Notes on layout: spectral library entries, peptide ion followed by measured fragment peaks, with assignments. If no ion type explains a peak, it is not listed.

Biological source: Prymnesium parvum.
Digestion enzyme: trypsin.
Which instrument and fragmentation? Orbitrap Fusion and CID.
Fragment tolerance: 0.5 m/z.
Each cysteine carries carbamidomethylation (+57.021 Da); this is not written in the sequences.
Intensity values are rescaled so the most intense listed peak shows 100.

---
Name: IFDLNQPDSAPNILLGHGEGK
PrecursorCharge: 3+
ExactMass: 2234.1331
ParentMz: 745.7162
mass_to_charge: [233.13,376.17,461.33,489.18,527.25,567.80,584.27,603.40,637.85,695.46,697.44,713.35,714.29,731.40,732.39,752.96,810.45,816.93,873.99,930.44,988.07,1061.61,1134.67]
I: [9,40,11,19,6,21,37,19,7,6,23,14,32,53,7,47,10,18,53,24,100,13,34]
assignment: ["a2","b3","a4","b4","y5","y11²⁺","y6","b5 or y12²⁺","y13-H2O²⁺","y14-H2O²⁺","y7","b6-H2O or b13²⁺","b6-NH3","b6","b6+i","y15²⁺","y8","y16²⁺","y17²⁺","y18²⁺","y19²⁺","y20²⁺","y11"]
Confidence: 99%

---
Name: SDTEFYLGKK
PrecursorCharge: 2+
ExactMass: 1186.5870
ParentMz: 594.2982
mass_to_charge: [203.10,286.15,304.14,332.31,415.18,433.19,445.36,484.25,493.29,562.19,580.36,585.27,608.37,725.37,743.29,755.51,838.37,856.33,884.48,985.57,1041.57]
I: [12,8,7,19,13,6,17,13,100,7,5,88,25,5,7,57,8,9,26,27,7]
assignment: ["b2","b3-H2O","b3","y3","b4-H2O","b4","y4","y8-H2O²⁺","y8²⁺","b5-H2O","b5","prec-H2O²⁺","y5","b6-H2O","b6","y6","b7-H2O","b7","y7","y8","b9"]
Confidence: 99%